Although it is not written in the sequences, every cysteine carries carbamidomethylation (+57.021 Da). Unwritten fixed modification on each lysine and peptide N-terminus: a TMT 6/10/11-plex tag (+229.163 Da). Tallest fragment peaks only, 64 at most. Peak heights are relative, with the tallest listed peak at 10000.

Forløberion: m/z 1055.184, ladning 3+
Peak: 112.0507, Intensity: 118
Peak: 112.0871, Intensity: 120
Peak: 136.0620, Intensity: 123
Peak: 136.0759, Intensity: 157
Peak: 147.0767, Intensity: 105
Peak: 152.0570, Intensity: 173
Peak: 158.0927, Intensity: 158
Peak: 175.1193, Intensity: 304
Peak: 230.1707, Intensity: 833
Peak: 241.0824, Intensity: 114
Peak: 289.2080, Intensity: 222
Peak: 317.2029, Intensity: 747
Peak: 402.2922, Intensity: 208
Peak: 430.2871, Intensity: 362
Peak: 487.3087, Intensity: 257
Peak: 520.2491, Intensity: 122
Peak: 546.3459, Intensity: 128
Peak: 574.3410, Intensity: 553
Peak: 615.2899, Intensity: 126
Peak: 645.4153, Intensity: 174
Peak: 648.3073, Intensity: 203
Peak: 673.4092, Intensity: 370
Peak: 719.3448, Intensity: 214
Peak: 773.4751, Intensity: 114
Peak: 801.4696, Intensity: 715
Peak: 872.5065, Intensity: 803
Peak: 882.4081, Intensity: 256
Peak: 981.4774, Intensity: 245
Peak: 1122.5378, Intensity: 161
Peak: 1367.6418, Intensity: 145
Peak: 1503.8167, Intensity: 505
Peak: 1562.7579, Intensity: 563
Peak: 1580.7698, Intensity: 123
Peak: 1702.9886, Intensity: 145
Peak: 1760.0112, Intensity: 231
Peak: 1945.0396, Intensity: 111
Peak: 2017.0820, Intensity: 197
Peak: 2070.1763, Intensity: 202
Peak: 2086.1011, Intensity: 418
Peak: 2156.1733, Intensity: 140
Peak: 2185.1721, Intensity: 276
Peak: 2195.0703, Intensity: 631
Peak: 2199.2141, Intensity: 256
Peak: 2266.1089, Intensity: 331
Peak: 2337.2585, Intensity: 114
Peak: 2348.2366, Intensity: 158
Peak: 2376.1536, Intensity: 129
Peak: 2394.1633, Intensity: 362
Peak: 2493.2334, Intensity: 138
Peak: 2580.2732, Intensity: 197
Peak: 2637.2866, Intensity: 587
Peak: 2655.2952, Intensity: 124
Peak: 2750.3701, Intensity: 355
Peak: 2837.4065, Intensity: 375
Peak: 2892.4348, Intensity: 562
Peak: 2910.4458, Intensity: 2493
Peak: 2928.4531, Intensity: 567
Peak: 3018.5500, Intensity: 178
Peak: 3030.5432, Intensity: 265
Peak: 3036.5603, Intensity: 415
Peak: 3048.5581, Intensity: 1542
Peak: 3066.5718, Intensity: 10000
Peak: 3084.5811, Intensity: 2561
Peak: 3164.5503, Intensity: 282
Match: SLGSVQAPSYGARPVSSAAS(+79.97)VYAGAGGSGSR
Estimated probability: 0.80
Other possibilities: SLGSVQAPSYGARPVSS(+79.97)AASVYAGAGGSGSR - 0.10; SLGSVQAPSYGARPVS(+79.97)SAASVYAGAGGSGSR - 0.05
From protein: Keratin, type I cytoskeletal 18 (KRT18, P05783); Precursor neutral mass: 3162.530 Da
Fragment matches, assuming the first: 112.0871 [immonium R-17], 136.0759 [immonium Y], 158.0927 [y1-17], 175.1193 [y1], 230.1707 [intact tag], 289.2080 [a1], 317.2029 [b1], 402.2922 [a2], 430.2871 [b2], 487.3087 [b3], 520.2491 [y6], 546.3459 [a4], 574.3410 [b4], 645.4153 [a5], 648.3073 [y8], 673.4092 [b5], 719.3448 [y9], 773.4751 [a6], 801.4696 [b6], 872.5065 [b7], 882.4081 [y10], 981.4774 [y11], 1367.6418 [y29^2], 1503.8167 [b13], 1562.7579 [y18-98], 1945.0396 [b18]

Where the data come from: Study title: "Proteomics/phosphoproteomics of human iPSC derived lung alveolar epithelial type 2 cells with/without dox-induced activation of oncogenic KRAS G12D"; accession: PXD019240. The biological material was derived from Homo sapiens. Protein digestion was performed with trypsin. The measurements were made on Q Exactive HF-X. Peaks come from MaxQuant's processed lists, in which most multiply charged fragments are given as 1+.